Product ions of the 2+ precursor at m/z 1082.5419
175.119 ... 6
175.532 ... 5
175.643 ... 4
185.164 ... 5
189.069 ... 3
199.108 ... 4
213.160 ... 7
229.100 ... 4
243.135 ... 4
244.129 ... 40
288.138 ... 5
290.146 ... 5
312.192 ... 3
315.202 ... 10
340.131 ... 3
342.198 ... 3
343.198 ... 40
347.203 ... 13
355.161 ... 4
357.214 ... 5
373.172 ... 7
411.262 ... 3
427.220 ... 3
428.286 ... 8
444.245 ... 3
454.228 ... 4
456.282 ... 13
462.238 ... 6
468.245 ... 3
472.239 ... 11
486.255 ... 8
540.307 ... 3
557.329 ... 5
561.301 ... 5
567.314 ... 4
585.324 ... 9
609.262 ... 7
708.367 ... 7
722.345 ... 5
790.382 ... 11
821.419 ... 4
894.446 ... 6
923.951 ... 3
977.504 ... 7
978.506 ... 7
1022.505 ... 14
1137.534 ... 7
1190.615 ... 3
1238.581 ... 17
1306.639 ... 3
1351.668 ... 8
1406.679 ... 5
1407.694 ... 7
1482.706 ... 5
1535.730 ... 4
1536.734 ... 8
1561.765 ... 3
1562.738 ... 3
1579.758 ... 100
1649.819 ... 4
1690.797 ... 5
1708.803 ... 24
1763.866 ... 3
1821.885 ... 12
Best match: SGVVIEPMLTDQWFVDTAR - high
Formula: C97H150N24O30S
Share of listed intensity explained: 70%
Bonds covered: 14 of 18
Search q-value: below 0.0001
Protein's organism: Paracoccus denitrificans
Neutral mass: 2163.069 Da
Residues whose order the peaks leave open: S1-V3, V15-D16, T17-A18
Labelled peaks: 175.12 is y1; 185.16 is internal VI-CO; 213.16 is internal VI; 229.10 is internal PM; 243.14 is internal IE; 244.13 is b3; 315.20 is a4; 343.20 is b4; 347.20 is y3; 428.29 is a5; 456.28 is b5; 557.33 is a6; 561.30 is y5; 567.31 is b6-H2O; 585.32 is b6; 708.37 is y6; 790.38 is y13++; 894.45 is y7; 1022.51 is y8; 1137.53 is y9; 1238.58 is y10; 1351.67 is y11; 1482.71 is y12; 1562.74 is y13-NH3; 1579.76 is y13; 1690.80 is y14-H2O; 1708.80 is y14; 1821.89 is y15

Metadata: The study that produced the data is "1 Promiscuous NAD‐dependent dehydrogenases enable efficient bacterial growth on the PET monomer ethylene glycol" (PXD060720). The sample originates from Paracoccus denitrificans SD1. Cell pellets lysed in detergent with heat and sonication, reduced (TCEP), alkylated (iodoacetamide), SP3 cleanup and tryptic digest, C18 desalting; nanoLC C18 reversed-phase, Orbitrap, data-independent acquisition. Conditions of this sample: material: cells. Enzyme used for proteolysis: trypsin. For these measurements the instrument was Orbitrap Exploris 480 and fragmentation was done by HCD.